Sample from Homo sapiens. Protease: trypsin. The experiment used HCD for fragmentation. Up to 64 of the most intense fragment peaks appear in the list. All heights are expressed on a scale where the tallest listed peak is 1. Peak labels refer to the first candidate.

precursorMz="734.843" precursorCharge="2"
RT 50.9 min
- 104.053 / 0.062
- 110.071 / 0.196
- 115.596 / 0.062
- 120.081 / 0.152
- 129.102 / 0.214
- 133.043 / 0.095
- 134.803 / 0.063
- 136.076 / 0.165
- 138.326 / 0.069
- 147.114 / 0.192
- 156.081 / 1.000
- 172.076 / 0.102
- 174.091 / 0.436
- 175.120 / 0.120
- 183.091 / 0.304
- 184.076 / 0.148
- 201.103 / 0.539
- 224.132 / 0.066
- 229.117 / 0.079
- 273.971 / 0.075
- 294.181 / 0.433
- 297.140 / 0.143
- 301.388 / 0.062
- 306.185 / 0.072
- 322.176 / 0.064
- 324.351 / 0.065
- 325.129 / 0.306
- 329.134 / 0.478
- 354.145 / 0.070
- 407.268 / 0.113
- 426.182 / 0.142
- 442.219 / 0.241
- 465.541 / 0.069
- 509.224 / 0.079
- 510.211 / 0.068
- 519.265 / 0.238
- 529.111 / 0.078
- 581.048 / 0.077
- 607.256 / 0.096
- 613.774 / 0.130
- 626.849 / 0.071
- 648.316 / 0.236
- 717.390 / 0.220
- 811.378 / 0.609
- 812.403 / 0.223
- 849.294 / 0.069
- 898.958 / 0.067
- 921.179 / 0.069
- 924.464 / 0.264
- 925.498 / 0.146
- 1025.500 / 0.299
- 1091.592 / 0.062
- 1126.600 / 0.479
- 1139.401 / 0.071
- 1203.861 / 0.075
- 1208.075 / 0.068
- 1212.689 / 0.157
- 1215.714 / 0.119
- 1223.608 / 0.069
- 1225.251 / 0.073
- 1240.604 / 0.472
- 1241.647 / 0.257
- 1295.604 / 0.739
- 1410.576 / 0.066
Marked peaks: y1 = 175.120 | y4 = 519.265 | y5 = 648.316 | y6 = 811.378 | y7 = 924.464 | y10 = 1240.604 | b2-H2O = 325.129 | b3-H2O = 426.182 | a1 = 201.103 | imm Y = 136.076
Candidates:
  [+42.0106]-WNTTLYEGTWR [99%]
Mods: acetylation on the N-terminus | Formula: C68H93N17O20 | Share of listed intensity explained: 25% | Backbone bonds with an ion: 6 of 10 | Source protein: Calpain-1 catalytic subunit (CAPN1, P07384) | Position in protein: 366-376 | Protein's organism: Homo sapiens | Order not shown by the fragments: N2-T4, G8-W10